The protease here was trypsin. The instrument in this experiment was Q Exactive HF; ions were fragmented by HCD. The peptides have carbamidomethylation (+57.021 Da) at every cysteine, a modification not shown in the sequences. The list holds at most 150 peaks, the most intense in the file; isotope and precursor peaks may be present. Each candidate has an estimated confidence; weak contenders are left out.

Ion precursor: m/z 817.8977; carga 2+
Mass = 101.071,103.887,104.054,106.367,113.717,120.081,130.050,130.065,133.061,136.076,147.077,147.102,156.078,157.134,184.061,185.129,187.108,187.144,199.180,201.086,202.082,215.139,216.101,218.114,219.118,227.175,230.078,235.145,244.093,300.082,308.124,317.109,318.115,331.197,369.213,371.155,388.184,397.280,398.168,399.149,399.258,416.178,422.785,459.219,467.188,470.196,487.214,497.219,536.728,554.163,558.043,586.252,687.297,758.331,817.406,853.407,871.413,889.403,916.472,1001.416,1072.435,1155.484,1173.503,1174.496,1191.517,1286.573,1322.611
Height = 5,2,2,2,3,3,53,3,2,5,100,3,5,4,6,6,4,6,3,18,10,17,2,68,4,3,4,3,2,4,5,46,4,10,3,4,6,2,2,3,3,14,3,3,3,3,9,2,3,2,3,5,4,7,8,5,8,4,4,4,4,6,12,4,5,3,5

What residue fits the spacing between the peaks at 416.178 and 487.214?
The peaks are 71.036 apart, matching alanine (A) with residue mass 71.037.

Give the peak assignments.
147.077	y1 +Q
218.114	y2 +A
331.197	y3 +L
202.082	b2 +SN
317.109	b3 +D
416.178	b4 +V
487.214	b5 +A
1191.517	b13
130.050	y1-17
201.086	y2-17
300.082	b3-17
398.168	b4-18
399.149	b4-17
1001.416	b11-18
1173.503	b13-18
388.184	a4
459.219	a5
157.134	int(LA-28)
185.129	int(LA)
187.144	int(TI-28)
199.180	int(IL-28)
215.139	int(TI)
227.175	int(IL)
230.078	int(ND)
244.093	int(AGD)
399.258	int(ATIL)
101.071	imm Q
219.118	y2+i
318.115	b3+i
1174.496	b13-18+i

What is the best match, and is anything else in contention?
{"SNDVAGDGTTTATILAQ": "99%"}